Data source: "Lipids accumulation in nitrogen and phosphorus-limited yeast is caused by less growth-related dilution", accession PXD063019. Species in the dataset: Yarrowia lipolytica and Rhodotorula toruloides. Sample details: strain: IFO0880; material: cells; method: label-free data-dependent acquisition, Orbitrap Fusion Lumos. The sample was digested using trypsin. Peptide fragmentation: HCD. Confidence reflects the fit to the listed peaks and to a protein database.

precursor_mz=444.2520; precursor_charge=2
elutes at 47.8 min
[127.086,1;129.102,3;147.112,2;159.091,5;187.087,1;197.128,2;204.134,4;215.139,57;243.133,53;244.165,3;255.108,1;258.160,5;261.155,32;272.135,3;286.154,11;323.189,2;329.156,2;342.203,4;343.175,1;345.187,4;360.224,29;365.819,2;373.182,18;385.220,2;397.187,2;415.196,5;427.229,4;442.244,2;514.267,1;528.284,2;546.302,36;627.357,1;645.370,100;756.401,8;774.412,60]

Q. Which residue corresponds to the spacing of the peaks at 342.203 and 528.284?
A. They sit 186.081 apart, and that matches tryptophan (W) (residue mass 186.079).

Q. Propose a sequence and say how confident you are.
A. IEVWVGGK - 99%

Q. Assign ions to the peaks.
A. y1 147.112; y2 204.134; y3 261.155; y4 360.224; y5 546.302; y6 645.370; y6 2+ 323.189; y7 774.412; b2 243.133; b3 342.203; b4 528.284; y1-H2O 129.102; y7-H2O 756.401; a2 215.139; internal-VW-CO 258.160; internal-VW 286.154; internal-WVG 343.175; internal-VWV 385.220; internal-EVW-H2O 397.187; internal-EVW 415.196; internal-VWVG 442.244; internal-EVWV 514.267; imm(W) 159.091

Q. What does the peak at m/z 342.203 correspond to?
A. Peak m/z 342.203 -> b3: the first 3 residues (IEV), charge 1+.

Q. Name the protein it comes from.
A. Translation Initiation factor eIF-4e (Rt10032_c02g1125, A0A511K9S6, Rhodotorula toruloides), residues 354 to 361 (other genes whose proteins hold it: 2).

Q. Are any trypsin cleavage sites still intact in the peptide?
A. No site was missed.

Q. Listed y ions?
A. y1, y2, y3, y4, y5, y6 and y7.